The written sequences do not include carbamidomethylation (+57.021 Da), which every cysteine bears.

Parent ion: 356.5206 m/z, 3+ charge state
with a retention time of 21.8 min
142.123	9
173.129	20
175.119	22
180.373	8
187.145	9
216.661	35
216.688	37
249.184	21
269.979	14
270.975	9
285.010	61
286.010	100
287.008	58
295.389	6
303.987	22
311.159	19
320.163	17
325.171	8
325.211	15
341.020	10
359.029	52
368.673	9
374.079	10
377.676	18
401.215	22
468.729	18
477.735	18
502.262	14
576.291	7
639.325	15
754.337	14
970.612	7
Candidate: LTVDHTPER
Confidence in the match: near certain
Calculated mass: 1066.5407 Da; Precursor mass error: -0.7 ppm; Intensity explained: 29%; Bond coverage: 6 of 8; Protein match: protein-serine/threonine phosphatase (ppm1kb, A0A8M1P874); Organism: Danio rerio; Observed mass: 1066.540 Da; Stretches of unproven order: T2-V3, P7-E8
Ion assignments:
- 175.119: y1
- 187.145: a2
- 311.159: y5-H2O 2+
- 320.163: y5 2+
- 325.171: b6-H2O 2+
- 368.673: y6-H2O 2+
- 377.676: y6 2+
- 401.215: y3
- 468.729: y8-H2O 2+
- 477.735: y8 2+
- 502.262: y4
- 639.325: y5
- 754.337: y6

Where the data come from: The sample derives from Danio rerio. Sample conditions: material: photoreceptor outer segments (retina); genotype: bbs1 knockout; time: adult, 5 months; extract: sucrose gradient enriched outer segments. The proteins underwent trypsin digestion. Recorded with HCD fragmentation (instrument: Q Exactive HF).